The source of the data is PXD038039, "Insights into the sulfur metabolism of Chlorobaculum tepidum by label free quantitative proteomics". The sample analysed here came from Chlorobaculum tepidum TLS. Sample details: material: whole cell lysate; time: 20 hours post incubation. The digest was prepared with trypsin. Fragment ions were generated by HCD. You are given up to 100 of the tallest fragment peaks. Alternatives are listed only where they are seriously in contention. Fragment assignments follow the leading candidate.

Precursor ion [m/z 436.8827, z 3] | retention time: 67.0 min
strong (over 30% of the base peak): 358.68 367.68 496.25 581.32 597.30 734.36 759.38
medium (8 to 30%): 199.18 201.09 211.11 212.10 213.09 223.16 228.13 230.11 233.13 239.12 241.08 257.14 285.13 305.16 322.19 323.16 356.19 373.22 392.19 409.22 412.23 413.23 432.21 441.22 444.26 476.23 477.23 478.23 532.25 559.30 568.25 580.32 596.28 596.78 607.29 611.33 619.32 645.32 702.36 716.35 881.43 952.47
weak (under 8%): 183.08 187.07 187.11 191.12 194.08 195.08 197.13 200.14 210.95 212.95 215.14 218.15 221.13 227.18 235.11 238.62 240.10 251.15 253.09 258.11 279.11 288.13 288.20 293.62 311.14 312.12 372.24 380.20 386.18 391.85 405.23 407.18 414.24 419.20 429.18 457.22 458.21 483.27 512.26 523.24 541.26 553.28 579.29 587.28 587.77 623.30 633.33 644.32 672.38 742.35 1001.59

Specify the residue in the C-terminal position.
R (arginine).

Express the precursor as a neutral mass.
1307.626 Da, found by subtracting 1.00728 from the m/z and multiplying the difference by 3.

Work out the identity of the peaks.
322.19 [y2], 409.22 [y3], 496.25 [y4], 597.30 [y5], 734.36 [y6], 367.68 [y6++], 881.43 [y7], 441.22 [y7++], 952.47 [y8], 541.26 [y9++], 228.13 [b2], 305.16 [y2-NH3], 392.19 [y3-NH3], 579.29 [y5-H2O], 716.35 [y6-H2O], 358.68 [y6-H2O++], 432.21 [y7-H2O++], 532.25 [y9-H2O++], 596.28 [y10-H2O++], 596.78 [y10-NH3++], 211.11 [b2-NH3], 200.14 [a2], 183.08 [int EA-H2O], 201.09 [int EA], 230.11 [int QE-CO], 235.11 [int SF], 239.12 [int HT], 240.10 [int QE-H2O], 257.14 [int FH-CO], 258.11 [int QE], 285.13 [int FH], 386.18 [int FHT], 457.22 [int AFHT]

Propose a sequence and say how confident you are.
VQEAFHTSSFR
Chance of being right: 99%

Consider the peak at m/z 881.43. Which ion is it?
m/z 881.43 = y7; the last 7 residues (FHTSSFR), charge 1+.

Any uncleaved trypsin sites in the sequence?
Zero missed sites.

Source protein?
Glycerol-3-phosphate dehydrogenase [NAD(P)+] (gpsA, Q8KG76), residues 164 to 174.

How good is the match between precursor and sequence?
The calculated m/z equals 436.8826; accordingly, the error equals +0.3 ppm.